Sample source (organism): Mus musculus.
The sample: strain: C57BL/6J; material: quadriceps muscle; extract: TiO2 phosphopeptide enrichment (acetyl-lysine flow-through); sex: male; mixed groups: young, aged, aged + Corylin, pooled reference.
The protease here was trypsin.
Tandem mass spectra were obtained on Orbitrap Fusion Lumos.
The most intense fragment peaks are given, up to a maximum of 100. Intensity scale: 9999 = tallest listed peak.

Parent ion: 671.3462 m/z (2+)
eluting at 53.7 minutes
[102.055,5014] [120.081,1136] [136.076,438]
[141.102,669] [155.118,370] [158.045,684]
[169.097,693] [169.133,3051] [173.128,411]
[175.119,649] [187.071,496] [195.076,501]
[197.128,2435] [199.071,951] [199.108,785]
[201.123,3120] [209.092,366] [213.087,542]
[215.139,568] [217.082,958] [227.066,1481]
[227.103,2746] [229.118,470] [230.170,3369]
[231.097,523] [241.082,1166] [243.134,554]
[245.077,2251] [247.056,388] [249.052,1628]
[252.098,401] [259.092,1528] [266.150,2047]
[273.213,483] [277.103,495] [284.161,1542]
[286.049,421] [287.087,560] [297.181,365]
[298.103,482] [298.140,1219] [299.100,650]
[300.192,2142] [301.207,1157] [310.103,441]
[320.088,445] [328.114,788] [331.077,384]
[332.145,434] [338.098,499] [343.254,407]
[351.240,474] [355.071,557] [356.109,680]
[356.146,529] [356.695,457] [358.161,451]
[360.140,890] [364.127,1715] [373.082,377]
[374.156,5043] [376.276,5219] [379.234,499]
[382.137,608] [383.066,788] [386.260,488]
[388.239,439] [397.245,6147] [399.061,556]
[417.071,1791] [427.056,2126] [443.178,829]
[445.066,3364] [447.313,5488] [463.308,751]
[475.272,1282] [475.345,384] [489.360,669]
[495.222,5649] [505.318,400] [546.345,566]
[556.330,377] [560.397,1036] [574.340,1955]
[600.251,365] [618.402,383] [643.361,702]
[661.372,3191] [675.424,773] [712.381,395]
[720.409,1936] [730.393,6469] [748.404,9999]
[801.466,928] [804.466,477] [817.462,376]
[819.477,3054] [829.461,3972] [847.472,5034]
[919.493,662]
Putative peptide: [TMT6plex]-ASSVSSVPVS[Phospho]I [almost certain, 99%]
Mods: a TMT 6/10/11-plex tag on the N-terminus and phosphorylation on S10; Calculated mass: 1340.6792 Da; Error: -1.0 ppm; Intensity explained: 46%; Backbone bonds with an ion: 8 of 10; Protein match: Kelch-like protein 31 (Klhl31, Q8BWA5); Organism: Mus musculus; Measured neutral mass: 1340.678 Da; Residues whose order the peaks leave open: P8-V9, S10-I11
Assigned peaks: 299.100 y2 | 495.222 y4 | 301.207 b1 | 388.239 b2 | 475.272 b3 | 574.340 b4 | 661.372 b5 | 748.404 b6 | 847.472 b7 | 201.123 y2-H3PO4 | 300.192 y3-H3PO4 | 397.245 y4-H3PO4 | 556.330 b4-H2O | 643.361 b5-H2O | 730.393 b6-H2O | 829.461 b7-H2O | 273.213 a1 | 546.345 a4 | 720.409 a6 | 819.477 a7 | 266.150 internal-SVP-H2O | 284.161 internal-SVP | 364.127 internal-PVS[Phospho] | 230.170 intact tag